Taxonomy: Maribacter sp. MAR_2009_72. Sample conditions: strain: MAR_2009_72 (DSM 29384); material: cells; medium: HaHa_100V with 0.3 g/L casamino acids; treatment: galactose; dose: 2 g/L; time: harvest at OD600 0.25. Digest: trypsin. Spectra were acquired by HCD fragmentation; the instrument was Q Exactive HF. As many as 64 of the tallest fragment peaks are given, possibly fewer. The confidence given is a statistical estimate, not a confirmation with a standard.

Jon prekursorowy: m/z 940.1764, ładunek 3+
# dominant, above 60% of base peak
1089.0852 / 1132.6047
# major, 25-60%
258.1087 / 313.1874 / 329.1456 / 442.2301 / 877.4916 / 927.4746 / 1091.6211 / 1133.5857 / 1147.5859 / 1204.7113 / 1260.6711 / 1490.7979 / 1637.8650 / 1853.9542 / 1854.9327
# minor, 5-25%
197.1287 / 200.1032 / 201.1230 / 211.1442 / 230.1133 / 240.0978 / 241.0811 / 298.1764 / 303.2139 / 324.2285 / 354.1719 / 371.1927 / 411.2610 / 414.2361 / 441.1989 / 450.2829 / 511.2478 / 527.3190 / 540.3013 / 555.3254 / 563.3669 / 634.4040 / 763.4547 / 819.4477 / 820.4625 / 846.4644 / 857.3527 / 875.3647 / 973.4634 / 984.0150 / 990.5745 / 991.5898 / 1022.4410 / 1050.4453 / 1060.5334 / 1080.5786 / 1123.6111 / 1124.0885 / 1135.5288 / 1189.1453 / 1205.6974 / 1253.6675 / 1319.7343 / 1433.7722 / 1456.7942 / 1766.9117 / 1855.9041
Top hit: IAQEISPLLSEFGNDITLNEALFKR
Probability correct: 0.90
Modifications: none; Chemical formula: C127H204N32O40; Theoretical neutral mass: 2817.4913 Da; Intensity explained: 72%; Neutral mass: 2817.507 Da; Order not shown by the fragments: I1-Q3, P7-L8, K24-R25
Marked peaks:
mz,ion
200.1032,int. AQ
201.1230,int. IS
211.1442,int. PL
230.1133,int. QE-CO
240.0978,int. QE-H2O
258.1087,int. QE
298.1764,int. ISP
303.2139,y2
313.1874,b3
324.2285,int. PLL
329.1456,int. AQE
371.1927,int. QEI
411.2610,int. ISPL
414.2361,a4
442.2301,b4
450.2829,y3
540.3013,int. PLLSE
563.3669,y4
634.4040,y5
763.4547,y6
877.4916,y7
927.4746,y16++
984.0150,y17++
990.5745,y8
1080.5786,y19-NH3++
1089.0852,y19++
1091.6211,y9
1124.0885,y20-NH3++
1132.6047,y20++
1189.1453,y21++
1204.7113,y10
1253.6675,y22++
1319.7343,y11
1433.7722,y12
1490.7979,y13
1637.8650,y14
1766.9117,y15
1853.9542,y16